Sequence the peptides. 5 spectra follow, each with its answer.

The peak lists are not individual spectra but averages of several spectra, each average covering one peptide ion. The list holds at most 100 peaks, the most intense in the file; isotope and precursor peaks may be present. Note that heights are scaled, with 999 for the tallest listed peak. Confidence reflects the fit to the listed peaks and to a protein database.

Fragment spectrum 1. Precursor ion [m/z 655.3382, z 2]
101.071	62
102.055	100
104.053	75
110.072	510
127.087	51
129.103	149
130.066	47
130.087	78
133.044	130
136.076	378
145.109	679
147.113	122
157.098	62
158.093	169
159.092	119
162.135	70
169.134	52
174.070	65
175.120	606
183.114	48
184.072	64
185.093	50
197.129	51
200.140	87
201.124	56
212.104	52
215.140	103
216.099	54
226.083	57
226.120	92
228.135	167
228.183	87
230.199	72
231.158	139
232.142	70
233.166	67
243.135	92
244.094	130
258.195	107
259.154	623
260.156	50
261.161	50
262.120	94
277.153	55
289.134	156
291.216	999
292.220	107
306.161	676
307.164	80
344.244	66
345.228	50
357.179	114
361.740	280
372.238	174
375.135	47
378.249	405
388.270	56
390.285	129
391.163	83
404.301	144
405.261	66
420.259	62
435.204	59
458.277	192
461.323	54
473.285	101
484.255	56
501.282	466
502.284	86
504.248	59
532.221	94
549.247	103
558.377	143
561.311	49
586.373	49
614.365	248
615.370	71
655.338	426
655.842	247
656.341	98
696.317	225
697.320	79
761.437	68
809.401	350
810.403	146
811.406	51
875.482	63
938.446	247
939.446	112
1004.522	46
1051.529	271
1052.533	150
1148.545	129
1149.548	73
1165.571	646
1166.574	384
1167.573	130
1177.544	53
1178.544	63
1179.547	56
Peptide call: (+144.10)-NLELFNEMR 99%
Formula: C54[13C]3H92N15[15N]O17S; Explained intensity: 49%
Fragment annotation: 102.06 = E immonium; 104.05 = M immonium; 145.11 = whole tag; 158.09 = y1-NH3; 175.12 = y1; 231.16 = a1; 259.15 = b1; 260.16 = b1 M+1; 289.13 = y2-NH3; 306.16 = y2; 307.16 = y2 M+1; 344.24 = a2; 372.24 = b2; 375.14 = internal-NEM; 391.16 = internal-FNE; 435.20 = y3; 473.29 = a3; 484.26 = b3-NH3; 501.28 = b3; 502.28 = b3 M+1; 504.25 = internal-ELFN; 532.22 = y4-NH3; 549.25 = y4; 586.37 = a4; 614.37 = b4; 615.37 = b4 M+1; 655.34 = p++; 655.84 = p++ M+1; 656.34 = p++ M+2; 696.32 = y5; 697.32 = y5 M+1; 761.44 = b5; 809.40 = y6; 810.40 = y6 M+1; 811.41 = y6 M+2; 875.48 = b6; 938.45 = y7; 939.45 = y7 M+1; 1004.52 = b7; 1051.53 = y8; 1052.53 = y8 M+1

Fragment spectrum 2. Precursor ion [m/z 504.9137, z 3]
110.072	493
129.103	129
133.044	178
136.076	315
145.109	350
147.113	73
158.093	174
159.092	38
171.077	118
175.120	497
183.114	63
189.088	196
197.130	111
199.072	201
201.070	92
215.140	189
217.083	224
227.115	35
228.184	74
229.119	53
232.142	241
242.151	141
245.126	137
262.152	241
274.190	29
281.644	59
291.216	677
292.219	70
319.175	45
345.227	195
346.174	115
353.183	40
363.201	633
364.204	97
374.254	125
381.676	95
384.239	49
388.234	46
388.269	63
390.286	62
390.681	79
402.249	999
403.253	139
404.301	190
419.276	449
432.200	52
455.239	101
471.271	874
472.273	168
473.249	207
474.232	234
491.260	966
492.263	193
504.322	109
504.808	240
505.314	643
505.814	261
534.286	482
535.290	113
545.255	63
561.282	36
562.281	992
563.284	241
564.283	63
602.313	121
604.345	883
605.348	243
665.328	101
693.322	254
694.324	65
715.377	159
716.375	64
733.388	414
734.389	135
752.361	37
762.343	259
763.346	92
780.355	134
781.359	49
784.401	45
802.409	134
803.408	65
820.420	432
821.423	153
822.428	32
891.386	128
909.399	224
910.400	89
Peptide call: (+144.10)-SLGC(+57.02)MSELQTSR 99%
Formula: C57[13C]3H105N18[15N]O22S2; Explained intensity: 67%
Fragment annotation: 133.04 = C(cam) immonium; 145.11 = whole tag; 158.09 = y1-NH3; 171.08 = internal-TS-H2O; 175.12 = y1; 189.09 = internal-TS; 199.07 = internal-SE-H2O; 217.08 = internal-SE; 232.14 = b1; 242.15 = internal-LQ; 245.13 = y2-NH3; 262.15 = y2; 345.23 = b2; 346.17 = y3-NH3; 363.20 = y3; 364.20 = y3 M+1; 374.25 = a3; 384.24 = b3-H2O; 402.25 = b3; 403.25 = b3 M+1; 473.25 = y4-H2O; 474.23 = y4-NH3; 491.26 = y4; 492.26 = y4 M+1; 534.29 = a4; 535.29 = a4 M+1; 562.28 = b4; 563.28 = b4 M+1; 564.28 = b4 M+2; 604.35 = y5; 605.35 = y5 M+1; 665.33 = a5; 693.32 = b5; 694.32 = b5 M+1; 715.38 = y6-H2O; 716.38 = y6-H2O M+1; 733.39 = y6; 734.39 = y6 M+1; 752.36 = a6; 762.34 = b6-H2O; 763.35 = b6-H2O M+1; 780.36 = b6; 781.36 = b6 M+1; 802.41 = y7-H2O; 803.41 = y7-H2O M+1; 820.42 = y7; 821.42 = y7 M+1; 822.43 = y7 M+2; 891.39 = b7-H2O; 909.40 = b7; 910.40 = b7 M+1

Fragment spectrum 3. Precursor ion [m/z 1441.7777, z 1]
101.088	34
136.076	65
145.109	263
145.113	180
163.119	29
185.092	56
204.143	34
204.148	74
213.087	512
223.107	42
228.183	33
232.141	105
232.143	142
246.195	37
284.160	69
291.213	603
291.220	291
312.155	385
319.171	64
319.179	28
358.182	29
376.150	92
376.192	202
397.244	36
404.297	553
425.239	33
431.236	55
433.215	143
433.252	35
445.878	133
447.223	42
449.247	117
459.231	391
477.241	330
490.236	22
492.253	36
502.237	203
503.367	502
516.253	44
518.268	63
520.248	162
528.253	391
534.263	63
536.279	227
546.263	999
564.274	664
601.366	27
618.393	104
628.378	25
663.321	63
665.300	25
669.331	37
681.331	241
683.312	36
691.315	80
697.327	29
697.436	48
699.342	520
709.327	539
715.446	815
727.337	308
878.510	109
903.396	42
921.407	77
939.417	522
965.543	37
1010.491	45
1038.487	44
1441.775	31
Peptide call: (+144.10)-SSGTSYPDVLK(+144.10) 99%
Formula: C58[13C]6H104N14[15N]2O21; Explained intensity: 73%
Fragment annotation: 136.08 = Y immonium; 145.11 = whole tag; 185.09 = internal-PD-CO; 204.15 = a1; 213.09 = internal-PD; 232.14 = b1; 291.21 = y1; 312.16 = internal-PDV; 319.17 = b2; 376.15 = internal-YPD; 376.19 = b3; 404.30 = y2; 425.24 = internal-PDVL; 449.25 = a4; 477.24 = b4; 503.37 = y3; 536.28 = a5; 546.26 = b5-H2O; 564.27 = b5; 618.39 = y4; 697.44 = y5-H2O; 699.34 = a6; 709.33 = b6-H2O; 715.45 = y5; 727.34 = b6; 878.51 = y6; 921.41 = b8-H2O; 939.42 = b8; 965.54 = y7; 1010.49 = a9; 1038.49 = b9; 1441.78 = p

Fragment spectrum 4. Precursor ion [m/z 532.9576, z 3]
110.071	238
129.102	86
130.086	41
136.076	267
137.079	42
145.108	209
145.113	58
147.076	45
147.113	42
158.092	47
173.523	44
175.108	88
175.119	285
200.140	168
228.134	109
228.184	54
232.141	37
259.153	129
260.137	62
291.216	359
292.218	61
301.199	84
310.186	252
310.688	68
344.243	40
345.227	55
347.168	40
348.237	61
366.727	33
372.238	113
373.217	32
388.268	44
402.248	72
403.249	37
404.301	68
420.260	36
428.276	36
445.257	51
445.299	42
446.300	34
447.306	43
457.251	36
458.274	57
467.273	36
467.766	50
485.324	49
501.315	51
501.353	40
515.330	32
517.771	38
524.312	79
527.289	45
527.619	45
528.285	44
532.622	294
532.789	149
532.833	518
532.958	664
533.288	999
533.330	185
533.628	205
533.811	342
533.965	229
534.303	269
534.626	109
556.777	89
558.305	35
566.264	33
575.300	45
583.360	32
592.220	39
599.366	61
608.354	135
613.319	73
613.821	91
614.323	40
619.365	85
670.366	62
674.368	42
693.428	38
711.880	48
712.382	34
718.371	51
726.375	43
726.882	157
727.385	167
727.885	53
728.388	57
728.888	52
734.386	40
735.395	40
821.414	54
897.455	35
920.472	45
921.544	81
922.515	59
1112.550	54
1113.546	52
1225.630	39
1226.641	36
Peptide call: (+144.10)-NIINTYDK(+144.10)GDR 99%
Formula: C63[13C]6H113N19[15N]2O22; Explained intensity: 44%
Fragment annotation: 136.08 = Y immonium; 137.08 = Y immonium M+1; 145.11 = whole tag; 158.09 = y1-NH3; 175.12 = y1; 259.15 = b1; 310.19 = y4++; 310.69 = y4++ M+1; 344.24 = a2; 347.17 = y3; 372.24 = b2; 445.26 = internal-DK(+144.10)G; 485.32 = b3; 527.29 = p-NH3+++; 527.62 = p-NH3+++ M+1; 532.96 = p+++; 533.29 = p+++ M+1; 533.63 = p+++ M+2; 533.97 = p+++ M+3; 556.78 = y8++; 599.37 = b4; 613.32 = y9++; 613.82 = y9++ M+1; 614.32 = y9++ M+2; 619.37 = y4; 711.88 = b10++; 712.38 = b10++ M+1; 734.39 = y5; 897.46 = y6; 1112.55 = y8; 1113.55 = y8 M+1; 1225.63 = y9; 1226.64 = y9 M+1

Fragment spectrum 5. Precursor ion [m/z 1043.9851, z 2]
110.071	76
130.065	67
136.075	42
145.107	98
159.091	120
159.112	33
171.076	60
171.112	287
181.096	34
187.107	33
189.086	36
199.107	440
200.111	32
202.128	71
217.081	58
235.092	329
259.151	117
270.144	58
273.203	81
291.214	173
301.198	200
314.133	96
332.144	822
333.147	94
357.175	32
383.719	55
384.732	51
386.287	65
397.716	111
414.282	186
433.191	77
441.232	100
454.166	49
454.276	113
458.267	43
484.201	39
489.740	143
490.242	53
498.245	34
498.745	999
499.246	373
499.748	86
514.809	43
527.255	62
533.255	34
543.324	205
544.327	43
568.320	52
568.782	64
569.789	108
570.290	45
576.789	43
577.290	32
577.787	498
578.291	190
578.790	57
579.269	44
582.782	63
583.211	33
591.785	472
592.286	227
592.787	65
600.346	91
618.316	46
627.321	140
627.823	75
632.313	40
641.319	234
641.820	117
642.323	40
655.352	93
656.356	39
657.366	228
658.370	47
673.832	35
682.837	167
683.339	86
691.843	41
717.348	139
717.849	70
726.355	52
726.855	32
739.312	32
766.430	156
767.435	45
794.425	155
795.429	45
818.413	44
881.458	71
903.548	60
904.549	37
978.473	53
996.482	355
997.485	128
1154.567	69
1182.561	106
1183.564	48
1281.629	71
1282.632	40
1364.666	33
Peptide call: (+144.10)-NFGDSSSAMDLYSNYK(+144.10) 90%
Formula: C85[13C]6H135N21[15N]2O31S; Explained intensity: 7%; Species: Plasmodium falciparum
Fragment annotation: 136.08 = Y immonium; 145.11 = whole tag; 259.15 = b1; 273.20 = y1-H2O; 291.21 = y1; 454.28 = y2; 568.32 = y3; 655.35 = y4; 656.36 = y4 M+1; 818.41 = y5

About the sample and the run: The origin of the sample is Plasmodium falciparum. The method of fragmentation was HCD.